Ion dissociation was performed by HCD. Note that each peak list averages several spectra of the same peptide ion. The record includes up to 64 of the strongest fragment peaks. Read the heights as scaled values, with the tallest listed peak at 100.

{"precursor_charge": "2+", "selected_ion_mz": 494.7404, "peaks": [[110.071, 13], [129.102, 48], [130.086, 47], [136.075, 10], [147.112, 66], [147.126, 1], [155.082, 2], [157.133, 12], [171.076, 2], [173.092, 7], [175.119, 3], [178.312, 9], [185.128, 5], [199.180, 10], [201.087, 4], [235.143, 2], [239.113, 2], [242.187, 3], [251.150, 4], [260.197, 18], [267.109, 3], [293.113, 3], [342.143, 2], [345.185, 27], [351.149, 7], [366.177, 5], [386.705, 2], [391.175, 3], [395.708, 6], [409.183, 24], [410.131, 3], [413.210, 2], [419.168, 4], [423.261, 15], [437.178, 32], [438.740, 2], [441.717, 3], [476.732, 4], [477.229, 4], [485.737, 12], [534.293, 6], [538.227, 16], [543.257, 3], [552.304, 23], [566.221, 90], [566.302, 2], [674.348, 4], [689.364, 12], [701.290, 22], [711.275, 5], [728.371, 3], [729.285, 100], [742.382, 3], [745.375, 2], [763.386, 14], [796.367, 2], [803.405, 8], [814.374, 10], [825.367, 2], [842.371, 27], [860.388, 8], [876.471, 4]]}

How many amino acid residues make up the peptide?
It has 8 residues.

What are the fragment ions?
immonium H	110.071
y1-H2O	129.102
y1-NH3	130.086
immonium Y	136.075
y1	147.112
a2	171.076
int. TH	239.113
y2-H2O	242.187
y2	260.197
int. HE	267.109
int. EY	293.113
y5^2	345.185
y6-H2O^2	386.705
y6^2	395.708
a4	409.183
b4-H2O	419.168
y3	423.261
b4	437.178
precursor-H2O^2	485.737
y4-H2O	534.293
a5	538.227
int. HEYL	543.257
y4	552.304
b5	566.221
y5	689.364
a6	701.290
b6-H2O	711.275
b6	729.285
a7	814.374
b7	842.371

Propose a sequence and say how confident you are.
  E(-18.01)STHEYLK	secure, 99%

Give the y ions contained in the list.
y1, y2, y3, y4, y5 and y6.

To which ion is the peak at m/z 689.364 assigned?
That peak, m/z 689.364, is y5: the last 5 residues (HEYLK), charge 1+.

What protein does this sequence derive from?
Probable acrylyl-CoA reductase AcuI (acuI, P26646), residues 181 to 188.